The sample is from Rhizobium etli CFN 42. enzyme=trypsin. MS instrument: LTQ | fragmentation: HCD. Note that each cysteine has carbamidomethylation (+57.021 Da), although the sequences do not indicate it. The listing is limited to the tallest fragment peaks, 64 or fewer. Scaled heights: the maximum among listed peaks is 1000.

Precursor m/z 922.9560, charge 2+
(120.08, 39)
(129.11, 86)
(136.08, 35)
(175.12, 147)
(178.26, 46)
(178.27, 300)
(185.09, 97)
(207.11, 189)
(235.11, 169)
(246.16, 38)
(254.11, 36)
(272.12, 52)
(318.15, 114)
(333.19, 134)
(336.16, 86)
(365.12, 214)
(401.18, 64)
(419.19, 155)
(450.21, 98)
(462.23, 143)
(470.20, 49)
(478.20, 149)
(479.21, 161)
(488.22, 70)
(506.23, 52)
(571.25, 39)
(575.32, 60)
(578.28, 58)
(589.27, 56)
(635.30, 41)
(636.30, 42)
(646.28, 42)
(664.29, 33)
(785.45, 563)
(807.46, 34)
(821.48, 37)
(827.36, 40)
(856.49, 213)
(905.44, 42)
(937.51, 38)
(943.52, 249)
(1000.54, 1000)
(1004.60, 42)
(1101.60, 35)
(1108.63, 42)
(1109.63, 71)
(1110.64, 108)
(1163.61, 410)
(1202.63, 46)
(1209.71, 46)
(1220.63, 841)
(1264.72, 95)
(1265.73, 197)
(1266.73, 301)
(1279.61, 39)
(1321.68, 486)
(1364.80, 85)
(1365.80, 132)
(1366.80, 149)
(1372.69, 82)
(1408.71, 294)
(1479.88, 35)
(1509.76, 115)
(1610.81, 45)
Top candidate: SFTTSTGYGSAPLIESAR
Estimated confidence: 99%
Modified residues: none
Molecular formula: C80H125N21O29
Calculated mass: 1843.8952 Da
Source protein: Universal stress protein (RHE_CH01755, Q2K9D6)
Residues: 92-109
Protein's organism: Rhizobium etli
Precursor neutral mass: 1843.897 Da
Order taken from the database: S1-F2, P12-L13
Fragment matches: imm F = 120.08; imm Y = 136.08; y1 = 175.12; a2 = 207.11; b2 = 235.11; y2 = 246.16; b3-H2O = 318.15; y3 = 333.19; b3 = 336.16; b4-H2O = 419.19; y4 = 462.23; b5-H2O = 506.23; y5 = 575.32; b7-H2O = 664.29; y7 = 785.45; b8-H2O = 827.36; y8 = 856.49; y9 = 943.52; y10 = 1000.54; y11 = 1163.61; y12 = 1220.63; y13 = 1321.68; y14 = 1408.71; y15 = 1509.76; y16 = 1610.81